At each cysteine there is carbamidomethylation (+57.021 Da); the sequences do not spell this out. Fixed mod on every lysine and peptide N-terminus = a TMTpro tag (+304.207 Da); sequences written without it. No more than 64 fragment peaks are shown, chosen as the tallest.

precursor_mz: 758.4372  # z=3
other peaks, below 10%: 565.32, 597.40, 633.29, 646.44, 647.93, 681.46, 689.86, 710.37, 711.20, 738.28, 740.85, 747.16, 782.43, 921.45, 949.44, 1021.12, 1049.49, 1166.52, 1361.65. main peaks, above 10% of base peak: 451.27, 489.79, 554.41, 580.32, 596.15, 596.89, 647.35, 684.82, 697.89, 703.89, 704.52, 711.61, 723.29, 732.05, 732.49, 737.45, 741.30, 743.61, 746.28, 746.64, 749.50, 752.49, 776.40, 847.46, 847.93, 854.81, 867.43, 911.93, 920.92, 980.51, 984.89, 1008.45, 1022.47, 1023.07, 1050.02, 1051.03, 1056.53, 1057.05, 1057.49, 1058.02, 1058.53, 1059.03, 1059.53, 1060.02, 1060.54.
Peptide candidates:
#1 QLKEWIDGDEK (99%)
Elemental formula: C84[13C]21H168N18[15N]6O30
Backbone bonds with an ion: 7 of 10
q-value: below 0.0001
Protein match: Probable adenylyltransferase/sulfurtransferase MoeZ (KY5_5290, A0A291QFH4)
Residues the ladder does not order: L2-K3, D7-D9
Assigned peaks:
m/z 580.32: y2
m/z 703.89: b6++
m/z 847.46: b9++
m/z 647.35: b5++
m/z 554.41: b4++
m/z 867.43: y5
m/z 980.51: y6
m/z 451.27: y1
m/z 911.93: b10++ or y10-H2O++
m/z 920.92: y10++
m/z 489.79: b3++
m/z 1166.52: y7

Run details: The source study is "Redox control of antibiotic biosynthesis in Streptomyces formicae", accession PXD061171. The sample was sourced from Streptomyces formicae. Conditions of this sample: material: whole-cell biomass; medium: SFM agar; time: 5 days growth. The sample was digested using trypsin. Note that the data were acquired on Orbitrap Eclipse with CID fragmentation. MS2 resolution: low (0.5 m/z tolerance).